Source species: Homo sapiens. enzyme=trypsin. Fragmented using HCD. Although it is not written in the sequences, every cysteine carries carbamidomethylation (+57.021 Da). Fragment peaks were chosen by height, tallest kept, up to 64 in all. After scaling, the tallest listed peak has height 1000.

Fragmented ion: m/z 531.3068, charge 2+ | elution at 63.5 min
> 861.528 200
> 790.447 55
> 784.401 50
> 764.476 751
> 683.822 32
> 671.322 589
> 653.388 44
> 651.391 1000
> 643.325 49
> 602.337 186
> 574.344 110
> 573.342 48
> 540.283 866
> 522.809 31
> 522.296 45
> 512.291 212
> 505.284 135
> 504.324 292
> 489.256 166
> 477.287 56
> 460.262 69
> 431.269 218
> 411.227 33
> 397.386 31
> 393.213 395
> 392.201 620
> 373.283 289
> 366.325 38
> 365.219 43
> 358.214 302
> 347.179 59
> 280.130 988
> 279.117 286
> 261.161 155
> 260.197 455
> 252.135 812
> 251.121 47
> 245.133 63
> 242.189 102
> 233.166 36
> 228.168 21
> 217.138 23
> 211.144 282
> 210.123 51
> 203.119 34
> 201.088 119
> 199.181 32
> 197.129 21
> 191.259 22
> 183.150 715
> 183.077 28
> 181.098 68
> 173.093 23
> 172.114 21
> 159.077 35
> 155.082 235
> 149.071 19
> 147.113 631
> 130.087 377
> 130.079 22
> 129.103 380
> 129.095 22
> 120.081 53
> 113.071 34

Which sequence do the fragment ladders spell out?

Converting the precursor at m/z 531.3068 (2+) to neutral mass gives 1060.599 Da.

Reading from the C-terminal end, the y series starts at water plus a proton (19.018):
y1 147.113: +128.095 = K
y2 260.197: +113.084 = L/I
y3 373.283: +113.086 = L/I
y4 504.324: +131.041 = M
y5 651.391: +147.067 = F
y6 764.476: +113.085 = L/I
y7 861.528: +97.052 = P
Last y -> MH+ (whole peptide): 200.08 = tentatively A + E, order unknown

b ladder (N-terminus first), start = proton (1.007):
b2 201.088: +200.081 = tentatively A + E, order unknown
b4 411.227: +210.139 = tentatively L/I + P, order unknown

What the steps support is [gap 200.081]PLFMLLK; they leave the rest open. I and L are not distinguished.

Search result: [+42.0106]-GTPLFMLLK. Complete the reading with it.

[+42.0106]-GT weighs 200.080, for the gap of 200.081.
Peptide mass: 1060.599 Da (calculated).

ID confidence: 99%
Interpreted peaks: 147.113 [y(1)]; 260.197 [y(2)]; 373.283 [y(3)]; 504.324 [y(4)]; 651.391 [y(5)]; 764.476 [y(6)]; 861.528 [y(7)]; 431.269 [y(7)^2]; 201.088 [b(2)]; 411.227 [b(4)]; 129.103 [y(1)-H2O]; 130.087 [y(1)-NH3]; 242.189 [y(2)-H2O]; 183.077 [b(2)-H2O]; 280.130 [b(3)-H2O]; 393.213 [b(4)-H2O]; 540.283 [b(5)-H2O]; 671.322 [b(6)-H2O]; 784.401 [b(7)-H2O]; 173.093 [a(2)]; 183.150 [int(PL-CO)]; 211.144 [int(PL)]; 217.138 [int(ML-CO)]; 233.166 [int(LF-CO)]; 245.133 [int(ML)]; 251.121 [int(FM-CO)]; 261.161 [int(LF)]; 279.117 [int(FM)]; 358.214 [int(PLF)]; 392.201 [int(LFM)]; 489.256 [int(PLFM)]; 505.284 [int(LFML)]; 602.337 [int(PLFML)]; 120.081 [imm(F)]